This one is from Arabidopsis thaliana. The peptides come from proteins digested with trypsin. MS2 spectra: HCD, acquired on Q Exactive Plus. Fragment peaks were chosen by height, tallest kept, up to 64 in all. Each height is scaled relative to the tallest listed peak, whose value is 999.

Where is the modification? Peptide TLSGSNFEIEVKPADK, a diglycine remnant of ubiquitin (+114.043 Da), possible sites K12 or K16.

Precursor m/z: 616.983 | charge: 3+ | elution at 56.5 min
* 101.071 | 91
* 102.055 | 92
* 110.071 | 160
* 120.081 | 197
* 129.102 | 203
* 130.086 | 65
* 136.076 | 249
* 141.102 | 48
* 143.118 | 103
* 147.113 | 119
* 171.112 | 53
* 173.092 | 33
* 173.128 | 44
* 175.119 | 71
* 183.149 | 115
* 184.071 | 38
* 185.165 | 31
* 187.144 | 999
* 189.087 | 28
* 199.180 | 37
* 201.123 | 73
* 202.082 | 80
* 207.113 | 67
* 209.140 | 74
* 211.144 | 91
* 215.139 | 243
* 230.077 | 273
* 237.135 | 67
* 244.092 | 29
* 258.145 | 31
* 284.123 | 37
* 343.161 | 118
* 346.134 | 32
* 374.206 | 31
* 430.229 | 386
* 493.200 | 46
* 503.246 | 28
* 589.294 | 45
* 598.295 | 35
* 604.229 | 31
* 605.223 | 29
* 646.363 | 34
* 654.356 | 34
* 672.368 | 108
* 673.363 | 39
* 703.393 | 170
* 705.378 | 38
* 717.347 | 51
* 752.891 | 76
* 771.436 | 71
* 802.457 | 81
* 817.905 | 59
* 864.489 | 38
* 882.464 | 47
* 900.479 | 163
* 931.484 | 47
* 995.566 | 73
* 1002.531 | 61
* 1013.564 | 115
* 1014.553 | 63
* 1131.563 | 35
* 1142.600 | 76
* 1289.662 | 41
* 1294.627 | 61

A modification at K12 accounts for y1 at 147.113 and y4 at 430.229, whereas one at K16 does not. The peptide is TLSGSNFEIEVK(+114.04)PADK, with the modification on K12.

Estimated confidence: very high
What each peak is: {"imm(E)": 102.055, "imm(F)": 120.081, "y1-H2O": 129.102, "y1-NH3": 130.086, "y1": 147.113, "internal LS-CO": 173.128, "internal SN-H2O": 184.071, "a2": 187.144, "internal LS": 201.123, "internal SN": 202.082, "b2": 215.139, "internal LSG": 258.145, "internal PAD": 284.123, "internal SGSN": 346.134, "y4": 430.229, "y5-H2O": 654.356, "y5": 672.368, "y6": 771.436, "y14^2+": 817.905, "y7-H2O": 882.464, "y7": 900.479, "y8": 1013.564, "y9": 1142.600, "y10": 1289.662}